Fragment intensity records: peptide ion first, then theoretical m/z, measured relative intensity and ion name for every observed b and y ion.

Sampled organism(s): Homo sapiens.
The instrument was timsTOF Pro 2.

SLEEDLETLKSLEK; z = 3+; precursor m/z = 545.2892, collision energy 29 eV
717.372(1000) = y12++ / 652.851(928) = y11++ / 201.123(430) = b2+
530.816(384) = y9++ / 474.274(354) = y8++ / 276.155(342) = y2+
947.541(321) = y8+ / 818.498(312) = y7+ / 588.330(291) = y10++
717.451(287) = y6+ / 389.239(266) = y3+ / 330.166(262) = b3+
476.271(232) = y4+ / 604.366(228) = y5+ / 773.914(211) = y13++
459.209(203) = b4+ / 1175.652(131) = y10+ / 917.410(101) = b8+
1060.625(101) = y9+ / 1158.589(101) = b10+

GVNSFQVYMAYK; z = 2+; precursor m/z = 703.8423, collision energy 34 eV
675.317(1000) = y5+ / 381.213(507) = y3+ / 774.385(503) = y6+
902.444(420) = y7+ / 732.367(283) = b7+ / 512.254(276) = y4+
310.176(269) = y2+ / 633.299(255) = b6+ / 1136.545(241) = y9+
1097.508(234) = b10+ / 895.431(227) = b8+ / 1049.512(189) = y8+
358.172(182) = b4+ / 1260.572(171) = b11+ / 271.140(157) = b3+
1026.471(140) = b9+ / 1250.587(129) = y10+ / 505.241(73) = b5+

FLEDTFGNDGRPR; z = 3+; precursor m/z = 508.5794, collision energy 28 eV
632.289(1000) = y11++ / 510.254(609) = y9++ / 567.768(448) = y10++
688.831(327) = y12++ / 386.196(203) = y7++ / 485.294(198) = y4+
357.686(189) = y6++ / 606.277(170) = b5+ / 675.310(166) = b12++
459.731(138) = y8++ / 771.386(135) = y7+ / 261.160(131) = b2+
390.202(120) = b3+ / 272.172(101) = y2+ / 300.664(80) = y5++
600.321(62) = y5+ / 918.454(53) = y8+ / 1134.529(37) = y10+
714.364(19) = y6+

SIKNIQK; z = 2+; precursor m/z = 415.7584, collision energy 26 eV
630.393(1000) = y5+ / 502.298(394) = y4+ / 443.261(208) = b4+
275.171(148) = y2+ / 684.404(115) = b6+ / 556.345(112) = b5+
329.218(101) = b3+ / 388.255(90) = y3+ / 743.477(22) = y6+

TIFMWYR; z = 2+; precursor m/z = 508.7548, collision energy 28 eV
802.370(1000) = y5+ / 493.248(205) = b4+ / 655.302(185) = y4+
524.262(117) = y3+ / 362.207(94) = b3+ / 915.455(81) = y6+
338.182(46) = y2+

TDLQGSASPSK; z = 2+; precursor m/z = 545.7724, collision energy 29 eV
633.320(1000) = y7+ / 761.379(390) = y8+ / 331.198(177) = y3+
418.230(177) = y4+ / 489.267(171) = y5+ / 217.082(113) = b2+
673.315(98) = b7+ / 874.463(80) = y9+ / 458.225(77) = b4+
330.166(74) = b3+ / 989.490(72) = y10+ / 515.246(60) = b5+
602.278(57) = b6+ / 576.299(44) = y6+ / 857.400(42) = b9+
760.347(32) = b8+ / 944.432(15) = b10+

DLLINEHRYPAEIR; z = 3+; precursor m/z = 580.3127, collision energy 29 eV
642.826(1000) = y10++ / 699.368(844) = y11++ / 755.910(690) = y12++
585.804(178) = y9++ / 229.118(156) = b2+ / 342.202(145) = b3+
455.286(143) = b4+ / 585.336(114) = y5+ / 577.801(109) = b9++
521.283(97) = y8++ / 748.399(95) = y6+ / 488.283(93) = y4+
418.219(92) = b7++ / 726.367(79) = b12++ / 417.246(73) = y3+
496.270(65) = b8++ / 698.372(55) = b6+ / 569.329(47) = b5+
288.203(37) = y2+

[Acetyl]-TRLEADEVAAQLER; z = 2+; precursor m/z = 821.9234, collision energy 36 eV
545.304(1000) = y4+ / 304.162(917) = y2+ / 687.378(907) = y6+
956.468(691) = b8+ / 1098.543(629) = b10+ / 616.341(567) = y5+
1101.553(526) = y10+ / 1027.505(495) = b9+ / 1468.728(206) = b13+

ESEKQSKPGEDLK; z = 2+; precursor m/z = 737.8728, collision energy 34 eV
658.341(1000) = y6+ / 1100.522(875) = b10+ / 817.405(795) = b7+
260.197(716) = y2+ / 873.468(716) = y8+ / 786.436(693) = y7+
1215.549(625) = b11+ / 602.278(602) = b5+ / 689.310(602) = b6+
1328.633(489) = b12+ / 1001.526(386) = y9+ / 375.224(364) = y3+
346.124(330) = b3+ / 474.219(284) = b4+ / 1258.664(273) = y11+

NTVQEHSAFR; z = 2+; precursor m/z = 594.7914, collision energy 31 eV
216.098(1000) = b2+ / 746.358(822) = y6+ / 709.326(762) = b6+
393.224(664) = y3+ / 572.267(614) = b5+ / 796.358(544) = b7+
874.417(544) = y7+ / 617.315(495) = y5+ / 973.485(436) = y8+
480.257(257) = y4+ / 867.396(228) = b8+ / 315.166(208) = b3+

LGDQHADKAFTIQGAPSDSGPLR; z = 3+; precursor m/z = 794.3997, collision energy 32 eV
777.389(1000) = b15++ / 828.421(823) = y8+ / 956.480(577) = y10+
713.360(563) = b13++ / 649.330(423) = b12++ / 1104.040(365) = b22++
442.277(358) = y4+ / 542.773(334) = y11++ / 599.315(307) = y12++
1134.554(283) = y22++ / 414.714(266) = y8++ / 936.453(249) = b9+
592.788(246) = b11++ / 723.373(235) = y14++ / 741.870(232) = b14++
737.321(229) = b7+ / 970.461(225) = b19++ / 468.730(222) = b9++
644.336(205) = y6+ / 649.839(198) = y13++ / 1197.622(198) = y12+
984.500(184) = y19++ / 822.939(177) = y16++ / 880.452(177) = y17++
869.431(174) = b17++ / 1084.538(174) = y11+ / 899.458(160) = y9+
288.203(154) = y2+ / 414.198(154) = b4+ / 926.945(150) = b18++
529.309(147) = y5+ / 915.971(140) = y18++ / 865.416(123) = b8+
731.368(106) = y7+ / 1553.771(85) = b15+ / 1297.654(78) = b12+
1083.522(75) = b10+ / 1047.498(44) = b21++ / 1184.569(44) = b11+
622.294(38) = b6+ / 1298.670(34) = y13+